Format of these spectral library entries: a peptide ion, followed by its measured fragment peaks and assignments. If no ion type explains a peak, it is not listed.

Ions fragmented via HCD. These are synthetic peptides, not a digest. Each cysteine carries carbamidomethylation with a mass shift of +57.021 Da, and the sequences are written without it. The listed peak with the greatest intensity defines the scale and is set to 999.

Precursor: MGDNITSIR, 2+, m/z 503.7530
104.053|496 = imm M
157.109|16 = y1-H2O
161.074|72 = a2
175.119|210 = y1
183.113|16 = SI-H2O internal
189.069|143 = b2
201.123|16 = SI internal
230.077|40 = DN internal
287.098|37 = GDN internal
288.202|60 = y2
304.095|106 = b3
343.162|17 = DNI internal
343.204|20 = y6-H2O^2
375.235|202 = y3
390.141|18 = a4
401.113|71 = b4-NH3
418.137|83 = b4
458.270|33 = y4-H2O
459.258|37 = y4-NH3
476.282|754 = y4
494.747|15 = precursor-H2O^2
495.244|47 = precursor-NH3^2
514.194|38 = b5-NH3
531.224|41 = b5
589.367|231 = y5
615.250|15 = b6-NH3
685.401|21 = y6-H2O
686.387|42 = y6-NH3
703.410|344 = y6
801.415|27 = y7-NH3
818.435|342 = y7
857.443|40 = y8-H2O
858.438|124 = y8-NH3
875.458|999 = y8
Assignment confidence: 0.99